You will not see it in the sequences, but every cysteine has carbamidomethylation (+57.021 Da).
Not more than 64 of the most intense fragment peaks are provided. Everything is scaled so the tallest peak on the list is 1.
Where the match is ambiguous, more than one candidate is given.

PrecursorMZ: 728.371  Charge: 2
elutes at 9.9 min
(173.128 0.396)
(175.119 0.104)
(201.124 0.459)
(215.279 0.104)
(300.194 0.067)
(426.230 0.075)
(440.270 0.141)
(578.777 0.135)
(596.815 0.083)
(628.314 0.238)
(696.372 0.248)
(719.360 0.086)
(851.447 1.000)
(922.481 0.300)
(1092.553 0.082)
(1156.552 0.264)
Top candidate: TVVSM[Oxidation]APAQDHKR
ID confidence: very strong, 99%
Elemental formula: C60H102N20O20S
Calculated mass: 1454.7300 Da
Intensity explained: 95%
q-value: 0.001
Protein's organism: Nasonia vitripennis
Order not shown by the fragments: T1-V2, S4-M5, P7-D10, H11-K12
Fragment assignments:
| m/z | ion |
|---|---|
| 173.128 | a2 |
| 175.119 | y1 |
| 201.124 | b2 |
| 300.194 | b3 |
| 426.230 | y7++ |
| 440.270 | y3 |
| 578.777 | y10++ |
| 628.314 | y11++ |
| 696.372 | parent-CH4SO++ |
| 719.360 | parent-H2O++ |
| 851.447 | y7 |
| 922.481 | y8 |
| 1092.553 | y10-CH4SO |
| 1156.552 | y10 |

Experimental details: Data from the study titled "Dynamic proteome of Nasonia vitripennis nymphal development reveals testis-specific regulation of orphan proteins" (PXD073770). The origin of the sample is Nasonia vitripennis. Cleavage enzyme: trypsin. Acquisition was done on Q Exactive HF.